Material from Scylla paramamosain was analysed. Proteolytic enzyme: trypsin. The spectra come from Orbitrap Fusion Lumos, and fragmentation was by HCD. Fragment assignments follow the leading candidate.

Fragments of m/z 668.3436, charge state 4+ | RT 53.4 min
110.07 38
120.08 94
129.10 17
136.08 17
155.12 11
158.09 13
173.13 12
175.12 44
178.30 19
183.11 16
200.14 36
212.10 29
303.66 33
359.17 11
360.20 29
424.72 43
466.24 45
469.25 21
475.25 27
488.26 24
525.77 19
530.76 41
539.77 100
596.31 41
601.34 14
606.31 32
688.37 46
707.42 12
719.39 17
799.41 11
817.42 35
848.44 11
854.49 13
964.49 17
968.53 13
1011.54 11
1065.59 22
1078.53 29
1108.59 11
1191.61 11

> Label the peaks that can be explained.
imm. H at 110.07; imm. F at 120.08; y1-NH3 at 158.09; y1 at 175.12; int PN at 212.10; b5^2+ at 303.66; y3 at 360.20; b7^2+ at 424.72; b8-H2O^2+ at 466.24; b4 at 469.25; b8^2+ at 475.25; y4 at 488.26; b9-H2O^2+ at 530.76; b9^2+ at 539.77; b10^2+ at 596.31; y5 at 601.34; b5 at 606.31; y6 at 688.37; b6 at 719.39; y7-H2O at 799.41; y7 at 817.42; b7 at 848.44; y8 at 964.49; b9 at 1078.53; b10 at 1191.61

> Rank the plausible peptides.
1) RTPNHLETELVLDSTFESLQNAR (prob. 0.99)

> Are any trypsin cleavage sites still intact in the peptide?
n = 1; after R1.

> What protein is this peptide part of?
Discoidal lipoprotein and beta-glucan binding protein (A0A7T1ND56), residues 3697 to 3719 (other genes whose proteins hold it: 1).